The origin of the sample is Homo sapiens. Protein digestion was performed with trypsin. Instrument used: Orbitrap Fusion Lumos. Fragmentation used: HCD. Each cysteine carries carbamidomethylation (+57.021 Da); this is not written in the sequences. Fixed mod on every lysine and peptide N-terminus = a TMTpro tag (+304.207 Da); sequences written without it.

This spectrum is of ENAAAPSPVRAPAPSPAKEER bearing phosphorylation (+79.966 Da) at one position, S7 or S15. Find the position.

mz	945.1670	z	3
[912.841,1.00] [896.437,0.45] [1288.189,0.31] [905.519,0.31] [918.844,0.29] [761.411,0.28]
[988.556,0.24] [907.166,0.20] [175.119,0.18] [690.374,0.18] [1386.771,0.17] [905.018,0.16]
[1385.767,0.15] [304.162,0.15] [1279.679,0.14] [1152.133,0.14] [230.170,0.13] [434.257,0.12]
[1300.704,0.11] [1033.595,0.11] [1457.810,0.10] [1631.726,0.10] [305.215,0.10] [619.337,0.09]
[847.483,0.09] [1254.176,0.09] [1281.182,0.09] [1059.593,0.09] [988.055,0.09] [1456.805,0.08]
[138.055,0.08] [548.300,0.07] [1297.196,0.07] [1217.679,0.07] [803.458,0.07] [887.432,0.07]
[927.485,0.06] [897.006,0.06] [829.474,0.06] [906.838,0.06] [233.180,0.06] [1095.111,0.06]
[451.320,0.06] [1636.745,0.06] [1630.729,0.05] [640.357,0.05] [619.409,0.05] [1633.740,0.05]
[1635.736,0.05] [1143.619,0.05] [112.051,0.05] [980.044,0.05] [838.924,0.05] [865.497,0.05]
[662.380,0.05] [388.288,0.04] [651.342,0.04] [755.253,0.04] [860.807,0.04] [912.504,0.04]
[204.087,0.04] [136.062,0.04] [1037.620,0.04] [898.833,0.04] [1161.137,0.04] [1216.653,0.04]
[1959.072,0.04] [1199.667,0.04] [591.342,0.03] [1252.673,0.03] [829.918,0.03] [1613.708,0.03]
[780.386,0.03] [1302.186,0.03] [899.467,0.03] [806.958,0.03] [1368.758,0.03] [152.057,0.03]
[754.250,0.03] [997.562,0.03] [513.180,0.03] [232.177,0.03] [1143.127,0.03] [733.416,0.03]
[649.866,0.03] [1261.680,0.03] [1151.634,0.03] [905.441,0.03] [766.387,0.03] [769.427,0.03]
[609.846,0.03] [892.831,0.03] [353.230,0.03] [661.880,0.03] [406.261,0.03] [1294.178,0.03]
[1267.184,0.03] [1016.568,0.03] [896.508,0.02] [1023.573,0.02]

y14²⁺ at 905.018, y10 at 1385.767 and y11 at 1456.805 can be explained by S7 but not by S15. The answer is S7, corresponding to ENAAAPS(+79.97)PVRAPAPSPAKEER.

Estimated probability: 0.99
Marked peaks:
| m/z | ion |
|---|---|
| 175.119 | y1 |
| 304.162 | y2 |
| 305.215 | tag ion |
| 353.230 | int(PVR) |
| 406.261 | a1 |
| 434.257 | b1 |
| 548.300 | b2 |
| 591.342 | a3 |
| 619.337 | b3 |
| 640.357 | b10-H3PO4²⁺ |
| 662.380 | a4 |
| 690.374 | b4 |
| 733.416 | a5 |
| 761.411 | b5 |
| 806.958 | y12²⁺ |
| 896.508 | y14-NH3²⁺ |
| 905.018 | y14²⁺ |
| 905.519 | y14²⁺ iso1 |
| 912.504 | prec-H3PO4³⁺ |
| 927.485 | b7-H3PO4 |
| 988.055 | y16-H3PO4²⁺ |
| 1016.568 | y6-NH3 |
| 1023.573 | y17-H3PO4²⁺ |
| 1033.595 | y6 |
| 1151.634 | y20-H3PO4²⁺ |
| 1199.667 | y8-H2O |
| 1217.679 | y8 |
| 1385.767 | y10 |
| 1386.771 | y10 iso1 |
| 1456.805 | y11 |
| 1457.810 | y11 iso1 |